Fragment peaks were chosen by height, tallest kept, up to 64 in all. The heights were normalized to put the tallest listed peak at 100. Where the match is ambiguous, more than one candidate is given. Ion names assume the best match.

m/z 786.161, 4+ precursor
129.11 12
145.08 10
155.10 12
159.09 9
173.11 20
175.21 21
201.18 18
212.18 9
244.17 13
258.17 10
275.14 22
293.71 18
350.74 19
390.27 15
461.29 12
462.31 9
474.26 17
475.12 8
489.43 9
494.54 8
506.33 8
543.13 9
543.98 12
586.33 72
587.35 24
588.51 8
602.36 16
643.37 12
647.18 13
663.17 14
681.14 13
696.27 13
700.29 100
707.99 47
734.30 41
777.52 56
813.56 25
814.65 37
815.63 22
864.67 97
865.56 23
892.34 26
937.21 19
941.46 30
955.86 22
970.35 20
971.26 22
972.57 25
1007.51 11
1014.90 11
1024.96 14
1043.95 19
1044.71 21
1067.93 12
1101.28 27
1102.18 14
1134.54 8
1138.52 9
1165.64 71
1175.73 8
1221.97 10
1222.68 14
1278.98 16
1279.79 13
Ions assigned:
175.21	y1
145.08	y2 2+
390.27	y3
489.43	y4
586.33	y5
293.71	y5 2+
700.29	y6
350.74	y6 2+
813.56	y7
602.36	y10 2+
707.99	y13 2+
275.14	b2
461.29	b3
663.17	b5
734.30	b6
643.37	b11 2+
543.13	b14 3+
864.67	b15 2+
647.18	b18 3+
1043.95	b19 2+
696.27	b19 3+
1101.28	b20 2+
777.52	b21 3+
1221.97	b22 2+
1278.98	b23 2+
972.57	b8-H2O
941.46	y8 or b17 2+
159.09	imm W
587.35	y5 iso1
Proposed peptide: HHWSDAKKPVVLEVTPGGFDQINPVTNR [99%]
Mods: none
Molecular formula: C141H217N41O41
Matched intensity: 58%
From protein: DnaJ heat shock protein family (Hsp40) member C13 (Dnajc13, D4AFX7)
Residues: 119-146
Species: Mus musculus
Precursor neutral mass: 3140.615 Da
Order not shown by the fragments: S4-D5, K7-V11, L12-V14, P16-G18

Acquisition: Origin (species): Mus musculus. Sample details: strain: Swiss; material: brain synaptic membrane fraction; time: postnatal day 15; extract: immunoprecipitation, on-bead tryptic digest. Peptides were produced with trypsin as the protease. Acquisition details: instrument Orbitrap Fusion Lumos, fragmentation HCD. Fragment m/z values are accurate only to about 0.5.